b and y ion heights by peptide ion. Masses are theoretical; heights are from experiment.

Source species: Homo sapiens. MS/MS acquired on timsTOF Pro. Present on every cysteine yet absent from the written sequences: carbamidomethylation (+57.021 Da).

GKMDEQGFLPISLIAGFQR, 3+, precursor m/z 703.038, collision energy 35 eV
432.191 43 = b4
503.737 72 = b9++
507.267 78 = y4
551.324 74 = y10++
578.305 100 = y5
608.805 89 = b11++
652.321 80 = b12++
689.292 42 = b6
691.389 76 = y6
746.314 38 = b7
804.473 46 = y7
891.505 67 = y8
893.382 27 = b8
1006.466 83 = b9
1101.641 34 = y10
1303.635 62 = b12

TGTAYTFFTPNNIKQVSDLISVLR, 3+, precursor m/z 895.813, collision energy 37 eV
260.124 54 = b3
331.161 64 = b4
474.303 35 = y4
595.272 79 = b6
629.380 84 = y11++
700.472 59 = y6
742.341 50 = b7
842.920 6 = b15++
848.491 52 = y15++
889.409 38 = b8
892.454 36 = b16++
899.015 100 = y16++
902.531 15 = y8
972.549 90 = y17++
990.457 26 = b9
1046.083 65 = y18++
1096.607 51 = y19++
1178.139 98 = y20++
1213.658 36 = y21++
1695.975 6 = y15

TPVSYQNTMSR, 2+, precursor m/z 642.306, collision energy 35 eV
298.176 72 = b3
385.208 100 = b4
393.191 73 = y3
494.239 21 = y4
548.271 82 = b5
608.282 48 = y5
736.341 47 = y6
899.404 35 = y7
986.436 76 = y8
1085.504 38 = y9

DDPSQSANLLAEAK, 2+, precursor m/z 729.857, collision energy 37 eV
218.150 39 = y2
328.114 20 = b3
347.193 23 = y3
415.146 9 = b4
418.230 46 = y4
531.314 19 = y5
543.205 21 = b5
630.237 15 = b6
644.398 23 = y6
701.274 7 = b7
758.441 38 = y7
815.317 17 = b8
829.478 45 = y8
916.510 100 = y9
928.401 10 = b9
1041.485 16 = b10
1044.568 22 = y10
1131.600 34 = y11
1228.653 6 = y12

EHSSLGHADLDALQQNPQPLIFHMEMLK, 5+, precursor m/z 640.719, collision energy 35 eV
260.197 39 = y2
267.109 54 = b2
354.141 15 = b3
391.237 35 = y3
394.693 39 = y6++
410.191 48 = b8++
441.173 54 = b4
467.704 41 = b9++
520.280 34 = y4
524.246 76 = b10++
554.257 22 = b5
581.312 30 = y9++
581.760 100 = b11++
611.278 15 = b6
617.278 41 = b12++
629.838 36 = y10++
651.320 22 = y5
673.820 26 = b13++
693.867 28 = y11++
742.394 29 = y12++
748.337 28 = b7
788.379 34 = y6
819.374 26 = b8
858.900 35 = b16++
934.401 4 = b9
935.448 71 = y7
1047.485 19 = b10
1048.532 31 = y8
1076.525 26 = b20++
1161.616 16 = y9
1233.549 24 = b12
1258.669 11 = y10

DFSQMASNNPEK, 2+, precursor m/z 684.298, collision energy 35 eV
263.103 29 = b2
373.208 33 = y3
478.193 19 = b4
487.251 50 = y4
601.294 18 = y5
609.234 29 = b5
680.271 19 = b6
688.326 27 = y6
759.363 100 = y7
890.404 36 = y8
1018.462 8 = y9
1105.494 21 = y10

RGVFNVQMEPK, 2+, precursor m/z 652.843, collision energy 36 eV
244.166 100 = y2
373.208 50 = y3
460.267 93 = b4
504.249 48 = y4
574.310 80 = b5
673.378 85 = b6
801.437 65 = b7
845.419 82 = y7
932.477 71 = b8
992.487 37 = y8
1061.520 35 = b9

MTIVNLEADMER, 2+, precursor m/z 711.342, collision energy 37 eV
233.095 45 = b2
346.180 100 = b3
672.375 28 = b6
750.309 13 = y6
863.393 38 = y7
977.436 42 = y8
1076.504 26 = y9

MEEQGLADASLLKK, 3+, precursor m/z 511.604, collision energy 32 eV
388.292 30 = y3
390.133 18 = b3
479.800 46 = y9++
501.376 41 = y4
518.192 38 = b4
575.213 23 = b5
588.408 6 = y5
659.445 100 = y6
774.472 65 = y7
845.509 69 = y8
958.593 37 = y9
1015.615 23 = y10
1143.673 40 = y11

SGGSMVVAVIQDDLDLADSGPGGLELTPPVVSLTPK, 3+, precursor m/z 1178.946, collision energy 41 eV
345.213 32 = y3
420.155 31 = b5
469.289 100 = y9++
519.223 5 = b6
618.292 59 = b7
689.329 19 = b8
697.419 29 = y13++
788.397 50 = b9
802.967 72 = y16++
831.477 34 = y17++
901.481 34 = b10
937.572 30 = y9
968.025 30 = y20++
1029.540 49 = b11
1038.619 42 = y10
1082.081 40 = y22++
1151.703 15 = y11
1280.746 27 = y12
1317.679 54 = y26++

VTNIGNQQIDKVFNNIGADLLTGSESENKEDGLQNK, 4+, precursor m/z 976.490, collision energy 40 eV
315.166 25 = b3
428.250 31 = b4
559.320 27 = y5
729.391 22 = b13++
739.342 31 = y13++
767.853 31 = y14++
855.432 24 = b8
874.919 100 = y16++
899.976 9 = b16++
931.484 35 = y8
988.974 48 = y18++
1053.003 39 = y20++
1166.567 4 = y22++

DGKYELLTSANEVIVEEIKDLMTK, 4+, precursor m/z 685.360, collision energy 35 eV
379.201 53 = y3
410.216 100 = b7++
464.214 41 = b4
492.285 40 = y4
553.792 69 = y9++
593.257 58 = b5
603.326 63 = y10++
607.312 45 = y5
659.868 87 = y11++
706.341 92 = b6
709.402 62 = y12++
735.407 30 = y6
819.425 79 = b7
830.945 52 = y14++
977.534 35 = y8
1007.504 73 = b9
1106.576 43 = y9
1205.645 66 = y10
1318.729 57 = y11
1321.627 27 = b12